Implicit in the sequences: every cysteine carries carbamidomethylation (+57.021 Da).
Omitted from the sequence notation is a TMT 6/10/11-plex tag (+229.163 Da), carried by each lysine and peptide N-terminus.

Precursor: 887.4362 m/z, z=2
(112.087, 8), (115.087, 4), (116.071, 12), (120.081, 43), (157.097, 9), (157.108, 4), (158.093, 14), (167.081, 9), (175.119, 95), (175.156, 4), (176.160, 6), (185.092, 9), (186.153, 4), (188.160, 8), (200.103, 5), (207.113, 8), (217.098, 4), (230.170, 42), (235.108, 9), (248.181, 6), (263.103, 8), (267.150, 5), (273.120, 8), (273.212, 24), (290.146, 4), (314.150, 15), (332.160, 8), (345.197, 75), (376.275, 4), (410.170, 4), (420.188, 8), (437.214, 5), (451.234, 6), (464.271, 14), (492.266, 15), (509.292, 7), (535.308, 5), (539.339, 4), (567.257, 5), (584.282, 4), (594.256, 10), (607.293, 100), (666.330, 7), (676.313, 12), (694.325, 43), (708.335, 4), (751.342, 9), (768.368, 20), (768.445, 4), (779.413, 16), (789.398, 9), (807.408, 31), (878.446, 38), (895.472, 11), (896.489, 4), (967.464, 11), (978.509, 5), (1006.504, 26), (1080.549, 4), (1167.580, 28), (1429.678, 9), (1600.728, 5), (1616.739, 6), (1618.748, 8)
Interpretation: DFDSLAQPSFFDR - very strong
Chemical formula: C78[13C]4H117N18[15N]O25; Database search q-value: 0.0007; Protein match: Collagen alpha-2(VI) chain (Col6a2, Q02788); Protein positions: 1016-1028; Taxon: Mus musculus
Peak assignments:
| m/z | ion |
|---|---|
| 607.293 | b3 |
| 175.119 | y1 |
| 345.197 | b1 |
| 694.325 | b4 |
| 120.081 | immonium F |
| 230.170 | tag ion |
| 878.446 | b6 |
| 807.408 | b5 |
| 1167.580 | y10 |
| 1006.504 | b7 |
| 768.368 | y6 |
| 779.413 | a5 |
| 492.266 | b2 |
| 314.150 | PSF-H2O internal |
| 464.271 | a2 |
| 158.093 | y1-NH3 |
| 676.313 | b4-H2O |
| 967.464 | y8 |
| 594.256 | PSFFD internal |
| 789.398 | b5-H2O |
| 167.081 | PS-H2O internal |
| 1429.678 | y12 |
| 751.342 | y6-NH3 |
| 157.097 | PS-CO internal |
| 235.108 | SF internal |
| 185.092 | PS internal |
| 112.087 | immonium R-NH3 |
| 207.113 | SF-CO internal |
| 273.120 | y2-NH3 |
| 420.188 | y3-NH3 |
| 332.160 | PSF internal |
| 263.103 | FD internal |
| 666.330 | a4 |
| 437.214 | y3 |
| 978.509 | a7 |
| 200.103 | AQ internal |
| 567.257 | y4-NH3 |
| 217.098 | SF-H2O internal |
| 157.108 | y1-H2O |
| 290.146 | y2 |
| 584.282 | y4 |
| 1080.549 | y9 |
| 410.170 | FFD internal |

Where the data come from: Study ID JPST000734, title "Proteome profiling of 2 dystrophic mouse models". Sample species: Mus musculus. Experimental condition: strain: C57BL/6 background; material: tibialis anterior muscle; health: mixed: healthy and Duchenne muscular dystrophy models; time: 80 weeks of age; multiplexed genotypes: wild type, mdx, mdx52 (3 mice each); fraction: IEF fraction 07. Digestion enzyme: trypsin. Acquisition: HCD on Q Exactive.